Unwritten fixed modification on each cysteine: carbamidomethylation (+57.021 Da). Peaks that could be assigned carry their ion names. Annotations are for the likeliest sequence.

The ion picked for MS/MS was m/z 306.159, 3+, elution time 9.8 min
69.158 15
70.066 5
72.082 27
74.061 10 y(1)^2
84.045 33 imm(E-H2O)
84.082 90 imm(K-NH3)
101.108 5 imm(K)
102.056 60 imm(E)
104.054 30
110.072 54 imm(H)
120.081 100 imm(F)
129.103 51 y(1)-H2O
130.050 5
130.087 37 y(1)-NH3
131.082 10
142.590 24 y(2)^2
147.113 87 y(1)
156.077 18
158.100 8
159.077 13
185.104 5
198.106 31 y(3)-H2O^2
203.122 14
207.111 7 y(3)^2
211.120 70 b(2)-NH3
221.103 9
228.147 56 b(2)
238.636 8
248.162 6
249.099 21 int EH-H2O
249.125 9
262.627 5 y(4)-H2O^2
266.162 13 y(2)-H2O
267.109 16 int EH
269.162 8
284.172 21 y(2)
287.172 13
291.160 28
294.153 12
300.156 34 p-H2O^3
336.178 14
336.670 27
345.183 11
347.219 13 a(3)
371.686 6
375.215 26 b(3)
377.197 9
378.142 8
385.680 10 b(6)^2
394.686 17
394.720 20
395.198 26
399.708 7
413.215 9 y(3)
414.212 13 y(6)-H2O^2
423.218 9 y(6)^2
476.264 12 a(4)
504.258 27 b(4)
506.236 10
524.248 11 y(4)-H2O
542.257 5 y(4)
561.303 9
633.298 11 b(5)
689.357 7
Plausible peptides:
1. ARFEEHK, 99%
Modifications: none | Formula: C40H61N13O12 | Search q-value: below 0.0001 | Order not fixed by the main ion series: none

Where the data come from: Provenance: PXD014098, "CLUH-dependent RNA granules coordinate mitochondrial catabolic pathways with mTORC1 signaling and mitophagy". Sampled organism(s): Mus musculus. Sample details: material: primary hepatocytes; genotype: liver-specific Cluh knockout. Peptides were produced with trypsin as the protease. The spectra come from Q Exactive, and fragmentation was by HCD.